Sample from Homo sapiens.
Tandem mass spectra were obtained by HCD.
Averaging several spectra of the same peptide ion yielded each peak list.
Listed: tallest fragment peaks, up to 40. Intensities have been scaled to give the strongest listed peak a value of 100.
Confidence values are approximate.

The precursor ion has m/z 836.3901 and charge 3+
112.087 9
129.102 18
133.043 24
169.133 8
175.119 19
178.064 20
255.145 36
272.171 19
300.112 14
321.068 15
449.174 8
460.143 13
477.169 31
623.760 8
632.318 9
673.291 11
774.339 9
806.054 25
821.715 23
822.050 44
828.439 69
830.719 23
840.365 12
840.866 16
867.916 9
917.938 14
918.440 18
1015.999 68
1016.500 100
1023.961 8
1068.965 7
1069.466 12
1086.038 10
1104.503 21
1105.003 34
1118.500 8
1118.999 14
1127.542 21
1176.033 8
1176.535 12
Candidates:
- C(+57.02)C(+57.02)RPVTC(+57.02)QTTVC(+57.02)RPVTC(+57.02)VPR: high
Explained intensity: 70%; Order taken from the database: P4-V5, C7-R13, P14-V15, T16-C17
Explained peaks: 112.087 immonium R-NH3; 133.043 a1; 175.119 y1; 255.145 y2-NH3; 272.171 y2; 321.068 b2; 449.174 a3; 460.143 b3-NH3; 477.169 b3; 623.760 b10-H2O^2; 632.318 y5; 673.291 b5; 774.339 b6; 828.439 y7; 830.719 precursor-NH3^3; 840.365 b13^2; 840.866 b13^2 iso1; 917.938 y15^2; 918.440 y15^2 iso1; 1015.999 y17^2; 1016.500 y17^2 iso1; 1068.965 b17^2; 1069.466 b17^2 iso1; 1118.500 b18^2; 1118.999 b18^2 iso1; 1127.542 y9-NH3